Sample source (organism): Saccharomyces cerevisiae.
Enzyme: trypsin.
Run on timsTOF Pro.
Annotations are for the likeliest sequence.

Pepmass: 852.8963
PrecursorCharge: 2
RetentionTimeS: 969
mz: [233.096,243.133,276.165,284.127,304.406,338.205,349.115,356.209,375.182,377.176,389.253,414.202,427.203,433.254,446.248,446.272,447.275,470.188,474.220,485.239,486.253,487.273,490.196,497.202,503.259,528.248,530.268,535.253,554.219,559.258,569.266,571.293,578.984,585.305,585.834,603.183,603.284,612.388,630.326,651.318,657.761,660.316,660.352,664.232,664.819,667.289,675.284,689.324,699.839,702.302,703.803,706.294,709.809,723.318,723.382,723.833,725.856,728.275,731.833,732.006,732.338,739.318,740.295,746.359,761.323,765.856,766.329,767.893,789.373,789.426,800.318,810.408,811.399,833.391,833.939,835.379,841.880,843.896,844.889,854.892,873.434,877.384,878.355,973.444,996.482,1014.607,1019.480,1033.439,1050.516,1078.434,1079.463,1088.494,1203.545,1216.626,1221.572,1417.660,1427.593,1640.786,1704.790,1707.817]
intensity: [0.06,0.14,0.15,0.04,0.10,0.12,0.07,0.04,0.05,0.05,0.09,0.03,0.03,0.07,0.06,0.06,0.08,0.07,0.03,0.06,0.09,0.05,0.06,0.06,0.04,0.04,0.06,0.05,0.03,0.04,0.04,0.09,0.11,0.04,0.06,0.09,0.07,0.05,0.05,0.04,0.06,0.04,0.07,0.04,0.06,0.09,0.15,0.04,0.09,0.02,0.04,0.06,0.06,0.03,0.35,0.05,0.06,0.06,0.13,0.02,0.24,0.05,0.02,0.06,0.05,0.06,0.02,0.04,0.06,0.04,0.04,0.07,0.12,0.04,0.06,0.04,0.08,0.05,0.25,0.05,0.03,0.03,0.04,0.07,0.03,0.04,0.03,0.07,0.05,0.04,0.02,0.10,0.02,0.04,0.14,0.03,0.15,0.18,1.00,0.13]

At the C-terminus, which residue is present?
Arginine, written R.

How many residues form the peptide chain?
14 residues in total.

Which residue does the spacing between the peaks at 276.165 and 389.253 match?
Delta = 113.088; match: leucine or isoleucine (L/I) (residue mass 113.084).

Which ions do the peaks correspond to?
mz,ion
243.133,b2
276.165,y2
338.205,b3-H2O
389.253,y3
446.272,y4
485.239,b4-H2O
490.196,int LM[+15.9949]ND
503.259,b4
675.284,y11^2+
699.839,y12-CH4SO^2+
723.318,y12-NH3^2+
723.382,y6
731.833,y12^2+
732.338,b6
810.408,y7
843.896,precursor-H2O^2+
877.384,b7-H2O
878.355,b7-NH3
1078.434,b9-H2O
1088.494,y9
1704.790,precursor

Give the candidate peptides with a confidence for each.
1. ELLM[+15.9949]NDYSNYGLTR	99%

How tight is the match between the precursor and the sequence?
The theoretical m/z is 852.8985, which gives an error of -2.6 ppm.

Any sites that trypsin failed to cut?
None present.